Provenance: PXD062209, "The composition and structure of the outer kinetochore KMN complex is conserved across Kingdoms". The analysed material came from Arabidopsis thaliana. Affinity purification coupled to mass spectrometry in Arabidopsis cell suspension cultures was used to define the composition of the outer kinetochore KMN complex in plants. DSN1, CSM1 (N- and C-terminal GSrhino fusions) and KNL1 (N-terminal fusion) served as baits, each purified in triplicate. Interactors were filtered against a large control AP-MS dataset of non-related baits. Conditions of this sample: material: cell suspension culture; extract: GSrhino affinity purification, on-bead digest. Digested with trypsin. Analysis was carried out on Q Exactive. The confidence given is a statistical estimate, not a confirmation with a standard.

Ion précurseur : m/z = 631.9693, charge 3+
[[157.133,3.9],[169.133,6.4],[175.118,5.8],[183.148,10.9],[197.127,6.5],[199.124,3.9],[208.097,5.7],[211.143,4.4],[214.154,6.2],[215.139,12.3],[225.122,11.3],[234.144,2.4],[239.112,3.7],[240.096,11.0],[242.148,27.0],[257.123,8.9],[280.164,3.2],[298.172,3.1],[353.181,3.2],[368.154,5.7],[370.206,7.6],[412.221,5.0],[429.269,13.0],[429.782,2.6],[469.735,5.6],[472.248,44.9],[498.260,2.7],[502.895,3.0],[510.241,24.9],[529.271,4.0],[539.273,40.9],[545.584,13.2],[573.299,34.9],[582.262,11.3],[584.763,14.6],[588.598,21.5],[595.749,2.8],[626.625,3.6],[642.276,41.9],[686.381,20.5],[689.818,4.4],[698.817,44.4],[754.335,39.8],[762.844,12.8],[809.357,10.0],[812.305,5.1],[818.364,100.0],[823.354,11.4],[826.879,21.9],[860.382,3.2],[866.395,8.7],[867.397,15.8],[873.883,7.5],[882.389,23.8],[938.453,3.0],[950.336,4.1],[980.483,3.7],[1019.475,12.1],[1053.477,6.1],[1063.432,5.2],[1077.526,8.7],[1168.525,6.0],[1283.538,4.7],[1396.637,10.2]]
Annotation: 175.118 = y1 +R; 472.248 = y4 +PAE; 573.299 = y5 +T; 686.381 = y6 +L; 412.221 = y7++ +H; 938.453 = y8 +D; 469.735 = y8++; 1053.477 = y9 +D; 1168.525 = y10 +D; 584.763 = y10++; 1283.538 = y11 +D; 642.276 = y11++; 1396.637 = y12 +L; 698.817 = y12++; 762.844 = y13++ +Q; 826.879 = y14++ +Q; 242.148 = b2 +LQ; 370.206 = b3 +Q; 498.260 = b4 +Q; 860.382 = b15++; 689.818 = y12-H2O++; 754.335 = y13-NH3++; 818.364 = y14-NH3++; 882.389 = y15-NH3++; 225.122 = b2-NH3; 353.181 = b3-NH3; 595.749 = b10-H2O++; 214.154 = a2; 197.127 = int. LT-H2O; 215.139 = int. LT; 257.123 = int. QQ
Peptide: LQQQLDDDDHLTPAER (near certain)
PTMs: none | Elemental formula: C78H124N24O31 | Theoretical neutral mass: 1892.8864 Da | Bond coverage: 12 of 15 | Neutral mass: 1892.886 Da